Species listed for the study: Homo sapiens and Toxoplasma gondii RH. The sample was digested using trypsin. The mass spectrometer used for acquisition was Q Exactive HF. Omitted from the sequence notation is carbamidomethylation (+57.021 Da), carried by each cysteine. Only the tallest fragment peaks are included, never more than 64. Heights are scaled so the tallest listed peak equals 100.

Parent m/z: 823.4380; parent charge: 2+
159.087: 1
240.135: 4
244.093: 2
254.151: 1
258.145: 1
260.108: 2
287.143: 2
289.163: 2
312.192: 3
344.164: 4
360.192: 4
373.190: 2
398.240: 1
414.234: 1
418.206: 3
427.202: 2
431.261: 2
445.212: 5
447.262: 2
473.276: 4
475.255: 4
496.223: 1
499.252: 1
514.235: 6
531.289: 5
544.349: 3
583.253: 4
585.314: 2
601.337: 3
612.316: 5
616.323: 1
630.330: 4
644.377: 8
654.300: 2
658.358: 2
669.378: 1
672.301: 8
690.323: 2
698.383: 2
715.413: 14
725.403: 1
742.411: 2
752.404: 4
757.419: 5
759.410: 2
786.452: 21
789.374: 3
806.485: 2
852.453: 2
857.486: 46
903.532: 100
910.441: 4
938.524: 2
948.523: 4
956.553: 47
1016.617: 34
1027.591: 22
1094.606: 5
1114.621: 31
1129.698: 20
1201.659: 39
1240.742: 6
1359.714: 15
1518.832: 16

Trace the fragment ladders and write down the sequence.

At charge 2+, a precursor m/z of 823.4380 gives a neutral mass of 1644.861 Da.

Reading from the C-terminal end, the y series starts at water plus a proton (19.018):
y ion 289.163: +270.145 = a gap, perhaps N + R
y ion 418.206: +129.043 = E
y ion 531.289: +113.083 = L/I
y ion 644.377: +113.088 = L/I
y ion 715.413: +71.036 = A
y ion 786.452: +71.039 = A
y ion 857.486: +71.034 = A
y ion 956.553: +99.067 = V
y ion 1027.591: +71.038 = A
y ion 1114.621: +87.030 = S
y ion 1201.659: +87.038 = S
y ion 1359.714: +158.055 = a gap, perhaps A + S, or G + T
MH+ - last y ion: 286.15 = an unassigned stretch

The b series goes from the N-terminus, and its starting value is a proton (1.007):
b ion 287.143: +286.136 = an unassigned stretch
b ion 344.164: +57.021 = G
b ion 445.212: +101.048 = T
b ion 690.323: +245.111 = an unassigned stretch
b ion 789.374: +99.051 = V

What the steps support is [286.136]GTSSAVAAALLE[270.145]; they leave the rest open. Any L could be I.

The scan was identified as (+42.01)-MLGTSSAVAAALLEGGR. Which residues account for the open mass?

(+42.01)-ML weighs 286.135, for the gap of 286.136.
GGR weighs 270.144, for the gap of 270.145.
Its calculated mass is 1644.851 Da, and the precursor gives 1644.861.

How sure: firm
Fragment matches: 244.093 = int EGG; 287.143 = b2; 289.163 = y3; 344.164 = b3; 418.206 = y4; 427.202 = b4-H2O; 445.212 = b4; 514.235 = b5-H2O; 531.289 = y5; 601.337 = y13++; 644.377 = y6; 672.301 = b7-H2O; 690.323 = b7; 698.383 = y7-NH3; 715.413 = y7; 786.452 = y8; 789.374 = b8; 857.486 = y9; 956.553 = y10; 1027.591 = y11; 1114.621 = y12; 1201.659 = y13; 1359.714 = y15
Looks chimeric with: GTVMQLIPYVIQGVK (2+), giving 258.145 = b3; 431.261 = y4; 544.349 = y5; 630.330 = b6; 903.532 = y8; 1016.617 = y9; 1129.698 = y10